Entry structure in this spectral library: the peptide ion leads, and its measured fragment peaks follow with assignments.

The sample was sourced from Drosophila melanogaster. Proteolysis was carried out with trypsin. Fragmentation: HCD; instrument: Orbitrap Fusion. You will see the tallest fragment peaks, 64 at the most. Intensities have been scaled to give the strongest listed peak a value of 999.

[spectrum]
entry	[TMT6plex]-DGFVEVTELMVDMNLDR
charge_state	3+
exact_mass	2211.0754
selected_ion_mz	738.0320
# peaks
120.081[25] [Imm-F] / 158.093[28] [y(1)-NH3] / 169.134[30] / 175.119[269] [y(1)] / 183.113[119] [int VT-H2O] / 201.123[41] [int VT] / 203.103[36] [int TE-CO] / 203.121[44] / 211.108[41] [int VE-H2O] / 213.087[41] [int TE-H2O] /
215.139[28] / 217.137[36] / 219.080[24] / 229.118[38] [int VE] / 230.170[58] [cleaved tag] / 231.098[105] [int TE] / 246.091[31] [int MN] / 273.119[40] [y(2)-NH3] / 290.146[47] [y(2)] / 294.145[95] /
312.155[77] / 324.681[30] / 344.182[28] [int TEL] / 345.197[40] [b(1)] / 346.143[46] [int MVD] / 361.117[49] [int DMN] / 376.276[62] / 386.203[23] [y(3)-NH3] / 389.203[64] / 402.218[56] [b(2)] /
403.231[38] [y(3)] / 438.737[35] / 480.255[166] / 489.261[58] / 500.246[42] [y(4)-NH3] / 517.273[82] [y(4)] / 521.292[82] [a(3)] / 544.777[40] / 545.278[40] / 549.287[416] [b(3)] /
620.361[84] [a(4)] / 648.314[387] [y(5)] / 648.355[543] [b(4)] / 728.450[23] / 746.313[27] [y(6)-NH3] / 749.403[94] [a(5)] / 763.341[331] [y(6)] / 776.396[23] / 777.398[999] [b(5)] / 848.472[38] [a(6)] /
862.409[340] [y(7)] / 876.467[239] [b(6)] / 959.504[164] [b(7)-H2O] / 977.514[82] [b(7)] / 993.450[286] [y(8)] / 1078.563[29] [a(8)] / 1088.547[61] [b(8)-H2O] / 1106.554[222] [b(8)] / 1219.641[33] [b(9)] / 1220.644[33] [b(9) M+1] /
1235.576[37] [y(10)] / 1236.579[41] [y(10) M+1] / 1336.624[32] [y(11)] / 1337.627[35] [y(11) M+1]
How sure: secure, 99%

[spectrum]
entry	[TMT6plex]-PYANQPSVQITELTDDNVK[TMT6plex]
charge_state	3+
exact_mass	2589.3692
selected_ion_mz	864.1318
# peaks
167.082[80] [int PS-H2O] / 169.134[36] / 175.119[41] / 185.092[63] [int PS] / 197.128[90] [int IT-H2O] / 214.155[42] / 215.139[47] [int IT] / 228.134[48] [int VQ] / 230.170[406] [cleaved tag] / 231.097[69] [int TE] /
248.181[50] / 266.150[62] [int PSV-H2O] / 284.160[30] [int PSV] / 301.187[34] / 307.176[30] / 308.160[37] / 325.187[59] / 326.171[59] / 326.684[45] / 338.187[59] /
346.700[70] / 376.275[598] [y(1)] / 383.706[70] / 402.216[112] / 412.219[148] [int QPSV] / 424.250[68] / 462.291[34] [a(2)] / 468.226[79] / 475.344[138] [y(2)] / 476.740[40] /
485.253[77] / 489.359[32] / 490.286[170] [b(2)] / 504.256[38] / 534.788[62] / 561.323[211] [b(3)] / 589.387[250] [y(3)] / 652.361[41] / 675.366[309] [b(4)] / 692.393[109] /
704.414[198] [y(4)] / 731.377[44] / 766.405[48] / 775.430[167] [a(5)] / 786.398[32] [b(5)-NH3] / 802.419[46] [y(5)-NH3] / 803.425[999] [b(5)] / 819.441[239] [y(5)] / 859.436[73] / 902.479[30] [y(6)-H2O] /
920.489[351] [y(6)] / 958.505[77] [y(15)(2+)] / 969.499[150] [b(7)-H2O] / 987.510[214] [b(7)] / 1033.573[137] [y(7)] / 1057.573[47] / 1058.582[105] [a(8)] / 1068.567[57] [b(8)-H2O] / 1086.578[241] [b(8)] / 1144.606[32] [y(8)-H2O] /
1162.615[63] [y(8)] / 1214.636[181] [b(9)] / 1263.663[118] [y(9)] / 1376.746[37] [y(10)]
How sure: secure, 99%

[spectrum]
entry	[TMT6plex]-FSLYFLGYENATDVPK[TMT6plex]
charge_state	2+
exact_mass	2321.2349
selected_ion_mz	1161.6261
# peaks
120.081[21] [Imm-F] / 136.076[55] [Imm-Y] / 169.097[13] / 173.150[15] / 176.160[28] / 186.153[20] / 188.160[32] / 193.097[17] [int GY-CO] / 221.091[15] [int GY] / 230.170[483] [cleaved tag] /
240.134[21] / 297.119[13] / 298.176[18] / 311.139[14] [int YF] / 313.243[16] / 315.202[22] / 349.243[74] [a(1)] / 364.186[21] [int SLY] / 376.275[211] [y(1)] / 377.238[173] [b(1)] /
393.237[20] / 402.161[14] [int NATD] / 436.275[54] [a(2)] / 446.259[26] [b(2)-H2O] / 464.270[292] [b(2)] / 472.325[23] / 473.328[999] [y(2)] / 529.801[14] / 535.214[20] / 547.343[14] /
549.359[130] [a(3)] / 554.386[24] [y(3)-H2O] / 559.344[56] [b(3)-H2O] / 572.396[227] [y(3)] / 577.354[335] [b(3)] / 615.365[18] / 687.423[51] [y(4)] / 696.426[13] / 712.423[110] [a(4)] / 740.417[418] [b(4)] /
785.471[44] / 788.471[52] [y(5)] / 859.490[94] [a(5)] / 887.486[335] [b(5)] / 898.555[33] / 972.574[30] [a(6)] / 973.552[20] [y(7)] / 1000.570[134] [b(6)] / 1057.591[128] [b(7)] / 1102.592[20] [y(8)] /
1184.680[14] / 1192.659[28] [a(8)] / 1193.661[42] / 1220.654[49] [b(8)] / 1265.655[13] [y(9)] / 1322.677[39] [y(10)] / 1349.699[31] [b(9)] / 1350.700[44] [b(9) M+1] / 1435.760[13] [y(11)] / 1436.764[16] [y(11) M+1] /
1463.737[27] [b(10)] / 1734.822[16] / 1750.851[33] [b(13)] / 1751.852[44] [b(13) M+1]
How sure: secure, 99%

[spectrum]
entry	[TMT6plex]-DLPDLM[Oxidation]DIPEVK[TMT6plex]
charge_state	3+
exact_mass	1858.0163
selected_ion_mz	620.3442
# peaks
120.081[53] / 136.076[43] / 159.092[40] / 186.087[26] / 199.071[28] / 199.108[79] [int PE-CO] / 201.123[49] / 217.064[32] / 227.102[111] [int PE] / 230.170[177] [cleaved tag] /
231.169[34] / 248.180[29] / 263.069[107] [int M[Oxidation]D] / 326.170[25] [int LPD] / 345.196[108] [b(1)] / 351.223[142] [y(4)(2+)] / 369.223[26] / 376.153[61] [int DLM[Oxidation]] / 376.275[403] [y(1)] / 377.238[23] /
392.225[31] / 430.286[45] [a(2)] / 432.737[23] / 447.312[36] / 455.265[28] / 458.281[279] [b(2)] / 463.307[35] / 475.343[336] [y(2)] / 489.359[61] / 490.322[64] /
491.258[67] / 505.317[32] / 533.802[25] / 545.349[27] / 559.328[29] / 571.365[35] / 572.360[22] / 576.391[22] / 586.376[39] [y(3)-H2O] / 588.233[44] [int PDLM[Oxidation]D] /
602.444[22] / 604.386[185] [y(3)] / 612.848[41] / 669.390[24] / 670.360[696] [b(4)] / 692.399[59] / 692.420[31] / 700.435[23] / 701.439[999] [y(4)] / 713.403[21] /
755.448[28] [a(5)] / 783.444[386] [b(5)] / 794.427[31] / 806.443[36] / 855.480[55] / 863.463[45] / 866.481[30] [b(6)-CH4SO] / 880.490[34] / 930.480[36] [b(6)] / 964.534[23] /
981.508[261] [b(7)-CH4SO] / 991.522[67] / 992.526[76] / 1045.506[257] [b(7)]
How sure: secure, 99%

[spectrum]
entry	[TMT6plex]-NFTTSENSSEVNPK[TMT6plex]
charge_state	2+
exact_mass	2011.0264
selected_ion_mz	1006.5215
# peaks
173.150[37] / 175.156[24] / 186.153[38] / 188.160[32] / 230.170[558] [cleaved tag] / 248.180[22] / 273.212[35] / 313.243[26] / 315.202[20] / 316.218[81] [a(1)] /
344.213[328] [b(1)] / 376.275[226] [y(1)] / 386.259[23] / 463.286[130] [a(2)] / 472.325[26] / 473.328[999] [y(2)] / 488.255[23] / 491.281[192] [b(2)] / 542.304[22] / 548.303[37] /
564.334[41] [a(3)] / 569.361[23] [y(3)-H2O] / 570.343[39] [y(3)-NH3] / 587.371[210] [y(3)] / 592.329[190] [b(3)] / 598.339[32] / 649.350[28] / 665.381[36] [a(4)] / 675.366[35] [b(4)-H2O] / 686.439[92] [y(4)] /
693.376[112] [b(4)] / 752.414[36] [a(5)] / 762.399[38] [b(5)-H2O] / 780.409[97] [b(5)] / 815.482[25] [y(5)] / 881.457[54] [a(6)] / 891.443[27] [b(6)-H2O] / 902.515[43] [y(6)] / 909.451[115] [b(6)] / 989.551[29] [y(7)] /
995.499[21] [a(7)] / 998.014[50] [p-NH3(2+)] / 998.511[72] [p-NH3(2+) M+1] / 1023.493[94] [b(7)] / 1086.558[22] [y(8)-NH3] / 1103.588[25] [y(8)] / 1104.590[38] / 1110.526[61] [b(8)] / 1179.547[23] [b(9)-H2O] / 1180.543[24] [b(9)-H2O M+1] /
1197.557[53] [b(9)] / 1298.604[48] [a(10)] / 1308.594[31] [b(10)-H2O] / 1309.586[56] / 1320.663[25] / 1326.600[133] [b(10)] / 1421.712[25] / 1425.671[43] [b(11)] / 1426.670[71] [b(11) M+1] / 1495.688[23] /
1523.686[33] / 1539.710[75] [b(12)] / 1540.714[84] [b(12) M+1] / 1855.913[38]
How sure: secure, 99%

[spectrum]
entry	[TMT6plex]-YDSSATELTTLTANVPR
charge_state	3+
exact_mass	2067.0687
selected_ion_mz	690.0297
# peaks
120.081[49] / 136.076[61] [Imm-Y] / 155.082[67] / 175.119[168] [y(1)] / 185.092[152] [int TT-H2O] / 187.144[116] [int LT-CO] / 197.129[99] [int VP] / 203.103[72] [int TT] / 213.087[82] [int TE-H2O] / 215.139[146] [int LT] /
225.123[45] / 230.170[343] [cleaved tag] / 231.098[102] [int TE] / 242.113[47] / 248.181[91] / 255.145[345] [y(2)-NH3] / 272.172[414] [y(2)] / 280.165[53] / 287.135[92] [int TAN] / 298.176[83] /
326.171[46] / 368.179[50] / 371.240[82] [y(3)] / 376.276[195] / 386.203[47] [int TANV] / 393.233[81] [b(1)] / 418.703[277] / 427.708[72] / 468.256[45] [y(4)-NH3] / 469.226[47] /
483.224[215] / 485.283[202] [y(4)] / 508.260[239] [b(2)] / 556.320[421] [y(5)] / 577.281[51] [b(3)-H2O] / 595.293[198] [b(3)] / 613.342[50] / 641.317[48] / 654.330[72] [a(4)] / 657.368[999] [y(6)] /
658.313[123] / 664.314[182] [b(4)-H2O] / 682.325[486] [b(4)] / 725.368[140] [a(5)] / 735.352[68] [b(5)-H2O] / 753.362[614] [b(5)] / 770.452[485] [y(7)] / 810.383[82] / 826.415[79] [a(6)] / 836.399[499] [b(6)-H2O] /
853.489[46] [y(8)-H2O] / 854.410[440] [b(6)] / 871.500[454] [y(8)] / 928.523[50] / 936.527[85] / 955.458[162] [a(7)] / 965.442[169] [b(7)-H2O] / 972.548[418] [y(9)] / 983.452[996] [b(7)] / 1085.632[80] [y(10)] /
1086.635[80] [y(10) M+1] / 1096.536[150] [b(8)] / 1179.572[51] [b(9)-H2O] / 1180.576[55] [b(9)-H2O M+1]
How sure: secure, 99%